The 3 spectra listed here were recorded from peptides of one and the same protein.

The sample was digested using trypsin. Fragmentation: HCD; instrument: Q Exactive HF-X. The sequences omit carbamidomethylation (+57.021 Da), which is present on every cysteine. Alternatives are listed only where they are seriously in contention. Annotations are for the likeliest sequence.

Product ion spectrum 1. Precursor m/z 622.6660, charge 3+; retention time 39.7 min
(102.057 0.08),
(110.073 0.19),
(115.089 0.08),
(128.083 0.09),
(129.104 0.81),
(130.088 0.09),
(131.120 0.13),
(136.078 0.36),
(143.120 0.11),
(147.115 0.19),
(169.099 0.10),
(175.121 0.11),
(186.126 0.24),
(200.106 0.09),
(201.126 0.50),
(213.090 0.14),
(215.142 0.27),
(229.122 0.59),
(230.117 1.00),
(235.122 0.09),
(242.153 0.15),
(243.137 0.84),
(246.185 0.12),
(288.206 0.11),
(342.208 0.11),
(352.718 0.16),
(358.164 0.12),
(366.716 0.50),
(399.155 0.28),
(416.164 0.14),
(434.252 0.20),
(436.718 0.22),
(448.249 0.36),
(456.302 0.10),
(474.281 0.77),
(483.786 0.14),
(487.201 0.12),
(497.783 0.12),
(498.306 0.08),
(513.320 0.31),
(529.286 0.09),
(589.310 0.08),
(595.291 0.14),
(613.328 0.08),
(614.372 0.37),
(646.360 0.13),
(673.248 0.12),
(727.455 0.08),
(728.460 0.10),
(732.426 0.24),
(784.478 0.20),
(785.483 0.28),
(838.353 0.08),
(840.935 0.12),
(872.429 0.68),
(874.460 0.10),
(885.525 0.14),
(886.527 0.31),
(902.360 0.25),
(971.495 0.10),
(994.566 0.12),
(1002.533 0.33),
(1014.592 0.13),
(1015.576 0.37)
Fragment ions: 147.115 is y1, 246.185 is y2, 474.281 is y4, 589.310 is y5, 872.429 is y8, 436.718 is y8 2+, 971.495 is y9, 840.935 is y15 2+, 186.126 is b2, 498.306 is b5, 732.426 is b7, 366.716 is b7 2+, 448.249 is b8 2+, 994.566 is b9, 497.783 is b9 2+, 129.104 is y1-H2O, 130.088 is y1-NH3, 169.099 is b2-NH3, 399.155 is internal-PADD, 110.073 is immonium H, 136.078 is immonium Y
Match: GKAQLPHYVPADDPMVK (prob. 99%)
Probably mixed in: VEETGLTGPIAR (2+, m/z 621.85): 175.121 is y1, 229.122 is b2, 358.164 is b3, 456.302 is y4, 513.320 is y5, 614.372 is y6, 727.455 is y7, 784.478 is y8, 885.525 is y9

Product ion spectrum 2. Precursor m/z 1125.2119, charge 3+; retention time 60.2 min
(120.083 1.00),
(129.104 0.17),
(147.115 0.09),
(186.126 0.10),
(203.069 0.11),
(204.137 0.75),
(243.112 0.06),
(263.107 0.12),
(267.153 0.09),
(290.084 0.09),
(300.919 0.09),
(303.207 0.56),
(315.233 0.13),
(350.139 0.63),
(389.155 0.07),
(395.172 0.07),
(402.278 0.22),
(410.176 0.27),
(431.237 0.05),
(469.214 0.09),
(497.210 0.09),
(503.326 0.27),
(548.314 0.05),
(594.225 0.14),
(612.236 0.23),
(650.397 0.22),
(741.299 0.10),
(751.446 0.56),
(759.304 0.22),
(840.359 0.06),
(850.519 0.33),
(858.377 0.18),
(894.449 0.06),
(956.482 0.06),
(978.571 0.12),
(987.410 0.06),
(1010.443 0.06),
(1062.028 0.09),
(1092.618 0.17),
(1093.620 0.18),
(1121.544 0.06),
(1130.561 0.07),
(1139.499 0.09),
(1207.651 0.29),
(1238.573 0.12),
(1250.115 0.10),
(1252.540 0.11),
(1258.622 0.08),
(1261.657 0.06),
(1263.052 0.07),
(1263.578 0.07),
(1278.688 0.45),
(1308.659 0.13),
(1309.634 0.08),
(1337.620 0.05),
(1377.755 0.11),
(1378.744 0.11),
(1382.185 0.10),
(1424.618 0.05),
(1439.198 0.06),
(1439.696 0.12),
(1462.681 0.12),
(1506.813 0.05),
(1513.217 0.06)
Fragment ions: 147.115 is y1, 204.137 is y2, 303.207 is y3, 402.278 is y4, 503.326 is y5, 650.397 is y6, 751.446 is y7, 850.519 is y8, 978.571 is y9, 1092.618 is y10, 1207.651 is y11, 1278.688 is y12, 1377.755 is y13, 1506.813 is y14, 956.482 is y18 2+, 1258.622 is y23 2+, 1439.198 is y26 2+, 203.069 is b2, 350.139 is b3, 497.210 is b4, 612.236 is b5, 759.304 is b6, 858.377 is b7, 987.410 is b8, 1252.540 is b10, 1462.681 is b12, 129.104 is y1-H2O, 186.126 is y2-H2O, 1261.657 is y12-NH3, 1121.544 is y21-NH3 2+, 1250.115 is y23-NH3 2+, 594.225 is b5-H2O, 741.299 is b6-H2O, 840.359 is b7-H2O, 469.214 is a4, 243.112 is internal-NQ, 263.107 is internal-DF, 290.084 is internal-CE, 389.155 is internal-CEV, 395.172 is internal-EQH, 410.176 is internal-DFF, 120.083 is immonium F, 1093.620 is y10 iso1, 1439.696 is y26 2+ iso1
Match: SDFFDFVEQHPISGTCEVADNQVTFTVVGK (prob. 99%)

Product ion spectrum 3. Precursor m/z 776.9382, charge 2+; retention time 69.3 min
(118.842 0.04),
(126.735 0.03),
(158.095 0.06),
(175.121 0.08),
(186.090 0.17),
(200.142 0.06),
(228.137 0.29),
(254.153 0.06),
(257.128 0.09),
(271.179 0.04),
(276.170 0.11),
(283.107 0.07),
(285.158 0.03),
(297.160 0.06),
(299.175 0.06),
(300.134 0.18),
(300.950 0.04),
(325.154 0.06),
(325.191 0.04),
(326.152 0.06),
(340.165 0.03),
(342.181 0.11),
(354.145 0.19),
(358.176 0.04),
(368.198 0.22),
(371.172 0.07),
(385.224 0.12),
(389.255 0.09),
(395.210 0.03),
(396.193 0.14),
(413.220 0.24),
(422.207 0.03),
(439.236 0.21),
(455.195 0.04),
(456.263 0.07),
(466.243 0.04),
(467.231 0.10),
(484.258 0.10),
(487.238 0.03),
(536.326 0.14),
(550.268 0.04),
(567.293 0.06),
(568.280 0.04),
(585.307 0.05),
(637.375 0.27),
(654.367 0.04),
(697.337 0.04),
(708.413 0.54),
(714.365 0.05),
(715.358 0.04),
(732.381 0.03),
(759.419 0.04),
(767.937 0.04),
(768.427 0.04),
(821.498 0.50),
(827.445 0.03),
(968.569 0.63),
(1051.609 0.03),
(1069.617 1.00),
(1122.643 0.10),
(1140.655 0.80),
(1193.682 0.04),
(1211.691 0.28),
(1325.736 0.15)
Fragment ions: 175.121 is y1, 276.170 is y2, 389.255 is y3, 536.326 is y4, 637.375 is y5, 708.413 is y6, 821.498 is y7, 968.569 is y8, 1069.617 is y9, 1140.655 is y10, 1211.691 is y11, 1325.736 is y12, 228.137 is b3, 342.181 is b4, 413.220 is b5, 484.258 is b6, 585.307 is b7, 732.381 is b8, 158.095 is y1-NH3, 1051.609 is y9-H2O, 1122.643 is y10-H2O, 1193.682 is y11-H2O, 654.367 is y12-H2O 2+, 325.154 is b4-NH3, 395.210 is b5-H2O, 396.193 is b5-NH3, 466.243 is b6-H2O, 467.231 is b6-NH3, 567.293 is b7-H2O, 568.280 is b7-NH3, 714.365 is b8-H2O, 827.445 is b9-H2O, 200.142 is a3, 385.224 is a5, 456.263 is a6, 767.937 is parent-H2O 2+, 768.427 is parent-NH3 2+, 186.090 is internal-NA, 257.128 is internal-NAA, 285.158 is internal-GIN, 299.175 is internal-INA, 358.176 is internal-NAAT
Match: GGINAATFLATFLTR (prob. 99%)

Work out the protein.
Dipeptidase PepV (pepV, A0AAW9K5N3, Carnobacterium maltaromaticum).

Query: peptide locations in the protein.
SDFFDFVEQHPISGTCEVADNQVTFTVVGK (236-265), GGINAATFLATFLTR (274-288), GKAQLPHYVPADDPMVK (377-393).

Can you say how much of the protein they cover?
13% of the protein: 62 of 466 residues.